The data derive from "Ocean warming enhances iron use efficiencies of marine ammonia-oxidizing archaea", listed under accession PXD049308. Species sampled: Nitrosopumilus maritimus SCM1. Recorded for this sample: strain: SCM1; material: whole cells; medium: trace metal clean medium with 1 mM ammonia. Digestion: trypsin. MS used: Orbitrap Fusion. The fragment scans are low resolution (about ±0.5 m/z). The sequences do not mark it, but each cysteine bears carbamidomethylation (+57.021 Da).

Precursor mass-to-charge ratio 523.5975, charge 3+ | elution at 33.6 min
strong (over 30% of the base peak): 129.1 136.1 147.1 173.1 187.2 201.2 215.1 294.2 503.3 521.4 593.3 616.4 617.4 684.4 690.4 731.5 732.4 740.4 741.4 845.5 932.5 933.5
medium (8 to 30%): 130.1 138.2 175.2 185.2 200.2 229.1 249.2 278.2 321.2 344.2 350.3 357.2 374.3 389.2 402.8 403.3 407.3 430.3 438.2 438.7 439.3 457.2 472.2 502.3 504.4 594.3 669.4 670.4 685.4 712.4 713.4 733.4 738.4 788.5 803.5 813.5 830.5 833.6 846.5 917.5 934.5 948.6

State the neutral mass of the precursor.
1567.771 Da, where the mass equals 3 times (m/z − 1.00728).

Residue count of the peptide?
Residues: 13.

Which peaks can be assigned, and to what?
y1	147.1
y2	294.2
y4	521.4
y5	684.4
y6	813.5
b3	350.3
b6	669.4
y1-H2O	129.1
y4-H2O	503.3
b7-H2O	738.4
a2	185.2
b4-H2O or y3-H2O	389.2
y3 or b4	407.3
imm(Y)	136.1
y5 iso1	685.4

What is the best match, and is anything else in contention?
LVHGDFSEYNIFK, probability 0.99

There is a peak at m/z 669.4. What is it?
The ion b6 gives the peak at m/z 669.4; it corresponds to the first 6 residues (LVHGDF), charge 1+.